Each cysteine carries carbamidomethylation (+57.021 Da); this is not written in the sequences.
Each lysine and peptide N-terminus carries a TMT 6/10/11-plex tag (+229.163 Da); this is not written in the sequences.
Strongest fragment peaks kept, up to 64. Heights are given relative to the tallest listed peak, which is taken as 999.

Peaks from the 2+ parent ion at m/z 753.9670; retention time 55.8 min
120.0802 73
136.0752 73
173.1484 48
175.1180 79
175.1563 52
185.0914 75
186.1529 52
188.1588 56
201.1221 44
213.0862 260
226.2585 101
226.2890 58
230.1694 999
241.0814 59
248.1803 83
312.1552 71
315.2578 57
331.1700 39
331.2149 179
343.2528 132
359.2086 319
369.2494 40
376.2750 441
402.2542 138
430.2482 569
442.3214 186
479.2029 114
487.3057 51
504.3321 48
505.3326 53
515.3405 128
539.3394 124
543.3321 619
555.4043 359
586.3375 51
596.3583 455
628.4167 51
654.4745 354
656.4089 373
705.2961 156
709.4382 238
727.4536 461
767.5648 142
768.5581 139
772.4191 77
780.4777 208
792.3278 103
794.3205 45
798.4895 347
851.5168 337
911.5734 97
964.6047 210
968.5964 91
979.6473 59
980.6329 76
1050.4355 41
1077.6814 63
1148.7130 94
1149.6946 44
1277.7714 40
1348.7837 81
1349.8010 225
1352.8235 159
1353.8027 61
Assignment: EALLAALGYK
Assignment confidence: 99%
Modified residues: only the fixed ones | Calculated mass: 1505.9223 Da | Precursor mass error: -1.9 ppm | Matched intensity: 62% | Cleavages seen: 9 of 9 | Observed mass: 1505.919 Da | Residues the ladder does not order: none
Identified fragments: [(376.2750, "y1"), (539.3394, "y2"), (596.3583, "y3"), (709.4382, "y4"), (780.4777, "y5"), (851.5168, "y6"), (964.6047, "y7"), (1077.6814, "y8"), (1148.7130, "y9"), (359.2086, "b1"), (430.2482, "b2"), (543.3321, "b3"), (656.4089, "b4"), (727.4536, "b5"), (798.4895, "b6"), (911.5734, "b7"), (968.5964, "b8"), (331.2149, "a1"), (402.2542, "a2"), (515.3405, "a3"), (628.4167, "a4"), (369.2494, "int ALLA"), (136.0752, "imm Y"), (230.1694, "cleaved tag")]

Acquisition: Sample source (organism): Homo sapiens. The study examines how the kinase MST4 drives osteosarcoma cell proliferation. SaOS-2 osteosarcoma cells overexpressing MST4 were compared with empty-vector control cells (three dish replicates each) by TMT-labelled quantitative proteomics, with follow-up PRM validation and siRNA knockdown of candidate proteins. Recorded for this sample: strain: SaOS-2; material: osteosarcoma cells; tmt mix: MST4 overexpression and empty vector control, three replicates each. Enzymatic digestion was performed using trypsin. MS instrument: Orbitrap Fusion | fragmentation: HCD.